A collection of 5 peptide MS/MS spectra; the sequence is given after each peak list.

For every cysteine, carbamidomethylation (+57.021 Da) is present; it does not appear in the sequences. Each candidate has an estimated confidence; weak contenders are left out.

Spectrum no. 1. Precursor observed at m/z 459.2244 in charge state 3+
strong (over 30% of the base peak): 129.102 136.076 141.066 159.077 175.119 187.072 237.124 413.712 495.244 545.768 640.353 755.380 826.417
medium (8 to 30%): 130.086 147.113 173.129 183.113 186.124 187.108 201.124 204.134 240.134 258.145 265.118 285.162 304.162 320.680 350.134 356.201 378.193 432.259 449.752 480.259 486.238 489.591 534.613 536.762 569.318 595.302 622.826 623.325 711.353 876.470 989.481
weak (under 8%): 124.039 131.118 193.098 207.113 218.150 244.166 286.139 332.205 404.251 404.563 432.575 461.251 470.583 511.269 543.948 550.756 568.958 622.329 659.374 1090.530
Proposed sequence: GEVTYADAHKER - 0.99
Precursor mass error: -1.0 ppm
Explained intensity: 64%
Organism: Homo sapiens
Fragment ions: immonium Y (136.08) | a2 (159.08) | internal-VT-CO (173.13) | y1 (175.12) | internal-VT-H2O (183.11) | b2 (187.07) | internal-VT (201.12) | internal-TY-CO (237.12) | a3 (258.15) | internal-TY (265.12) | y4++ (285.16) | b3 (286.14) | y2 (304.16) | y5++ (320.68) | internal-YAD (350.13) | y6++ (378.19) | y7++ (413.71) | y3 (432.26) | y8-H2O++ (486.24) | y8++ (495.24) | b10++ (536.76) | y9++ (545.77) | y4 (569.32) | y10++ (595.30) | y5-NH3 (623.33) | y5 (640.35) | y6 (755.38) | y7 (826.42) | y8 (989.48) | y9 (1090.53)

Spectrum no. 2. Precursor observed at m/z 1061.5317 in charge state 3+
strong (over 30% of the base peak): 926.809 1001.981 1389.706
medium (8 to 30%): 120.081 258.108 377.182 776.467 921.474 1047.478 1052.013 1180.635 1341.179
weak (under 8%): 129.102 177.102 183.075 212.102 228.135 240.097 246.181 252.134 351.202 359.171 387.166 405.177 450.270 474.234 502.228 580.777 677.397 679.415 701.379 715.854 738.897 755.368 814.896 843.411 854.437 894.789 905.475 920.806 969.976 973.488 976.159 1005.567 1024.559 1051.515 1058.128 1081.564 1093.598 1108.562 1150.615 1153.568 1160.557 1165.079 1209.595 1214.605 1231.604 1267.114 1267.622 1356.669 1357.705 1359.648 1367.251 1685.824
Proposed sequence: EAGFPPGVVNIVPGYGPTAGAAISSHM(+15.99)DIDKV - 0.90
Precursor mass error: -0.7 ppm
Explained intensity: 56%
Organism: Homo sapiens
Fragment ions: immonium F (120.08) | b2-H2O (183.08) | internal-NI (228.14) | b3-H2O (240.10) | y2 (246.18) | internal-PPG (252.13) | b3 (258.11) | internal-PPGV (351.20) | a4 (377.18) | b4-H2O (387.17) | b4 (405.18) | internal-PPGVV (450.27) | a5 (474.23) | b5 (502.23) | y10++ (580.78) | y14++ (715.85) | b8 (755.37) | y16++ (814.90) | y17++ (843.41) | b9 (854.44) | y20-CH4SO++ (969.98) | y20++ (1001.98) | y9 (1047.48) | y21++ (1051.52) | y21++ isotope (1052.01) | b11 (1081.56) | y10 (1160.56) | y23++ (1165.08) | b12 (1180.64) | y24++ (1214.61) | y11 (1231.60) | y27++ (1341.18) | y28-CH4SO++ (1357.71) | y13 (1359.65) | y28++ (1389.71) | y17 (1685.82)

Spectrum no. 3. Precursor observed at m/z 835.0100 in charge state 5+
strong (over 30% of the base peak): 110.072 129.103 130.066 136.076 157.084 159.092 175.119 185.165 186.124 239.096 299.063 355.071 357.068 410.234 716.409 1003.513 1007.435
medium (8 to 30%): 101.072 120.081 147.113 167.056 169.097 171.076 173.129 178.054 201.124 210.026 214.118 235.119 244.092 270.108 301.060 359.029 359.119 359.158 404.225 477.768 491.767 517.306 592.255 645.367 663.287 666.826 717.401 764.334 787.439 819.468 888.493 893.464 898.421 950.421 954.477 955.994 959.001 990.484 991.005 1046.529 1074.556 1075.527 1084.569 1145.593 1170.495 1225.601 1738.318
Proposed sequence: LLRGYHQDAYDGKDYIALNEDLSSWTAADTAAQITQR with an M+1 precursor - 0.85 or another sequence or form - 0.15
Explained intensity: 35%
Fragment ions: immonium Q (101.07) | immonium H (110.07) | immonium Y (136.08) | immonium W (159.09) | y1 (175.12) | internal-NED (359.12) | internal-TAAD (359.16) | y3 (404.23) | y4 (517.31) | y5 (645.37) | b11++ (666.83) | y6 (716.41) | y7 (787.44) | y8 (888.49) | b15++ (898.42) | b17++ (990.48) | y9 (1003.51) | y10 (1074.56) | y11 (1145.59)

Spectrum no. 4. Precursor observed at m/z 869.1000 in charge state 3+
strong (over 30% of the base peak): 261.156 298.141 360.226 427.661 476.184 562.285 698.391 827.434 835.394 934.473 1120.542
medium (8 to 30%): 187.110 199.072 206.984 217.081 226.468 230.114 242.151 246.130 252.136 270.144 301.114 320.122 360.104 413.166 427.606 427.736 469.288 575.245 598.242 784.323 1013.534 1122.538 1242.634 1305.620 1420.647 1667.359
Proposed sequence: NKVTLWKESVDGQWVCISDVNK - 0.90
Precursor mass error: -8.6 ppm
Explained intensity: 51%
Organism: Homo sapiens
Fragment ions: internal-ES-H2O (199.07) | internal-ES (217.08) | y2 (261.16) | internal-DGQ (301.11) | y3 (360.23) | y5 (562.29) | b14-H2O++ (827.43) | y7 (835.39) | y8 (934.47) | y9 (1120.54) | y11 (1305.62) | y12 (1420.65)

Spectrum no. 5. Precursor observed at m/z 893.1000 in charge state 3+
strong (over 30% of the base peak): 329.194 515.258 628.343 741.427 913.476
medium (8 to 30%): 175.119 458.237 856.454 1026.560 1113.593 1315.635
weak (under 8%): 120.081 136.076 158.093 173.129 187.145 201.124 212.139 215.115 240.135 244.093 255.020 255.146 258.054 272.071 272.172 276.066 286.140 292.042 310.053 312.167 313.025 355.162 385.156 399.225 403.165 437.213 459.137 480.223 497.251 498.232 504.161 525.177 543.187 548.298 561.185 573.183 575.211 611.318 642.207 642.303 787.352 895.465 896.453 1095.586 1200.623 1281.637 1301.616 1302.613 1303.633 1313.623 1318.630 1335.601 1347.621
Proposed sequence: (+43.01)-WDLPPQFHPRCSSLGDLLGEGPR - 0.99
Precursor mass error: -3.2 ppm
Explained intensity: 82%
Organism: Homo sapiens
Fragment ions: immonium F (120.08) | y1-NH3 (158.09) | internal-SL-CO (173.13) | y1 (175.12) | internal-SL (201.12) | internal-GEG (244.09) | y2-NH3 (255.15) | y2 (272.17) | internal-LGD (286.14) | y3-NH3 (312.17) | y3 (329.19) | internal-LGDL (399.23) | y4 (458.24) | y5-H2O (497.25) | y5-NH3 (498.23) | y5 (515.26) | y11-H2O++ (548.30) | y6-NH3 (611.32) | y6 (628.34) | y7 (741.43) | y8 (856.45) | y9-H2O (895.47) | y9-NH3 (896.45) | y9 (913.48) | y10 (1026.56) | y11-H2O (1095.59) | y11 (1113.59) | y12 (1200.62)

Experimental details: The sample comes from Homo sapiens. The technique used to fragment the peptides was HCD.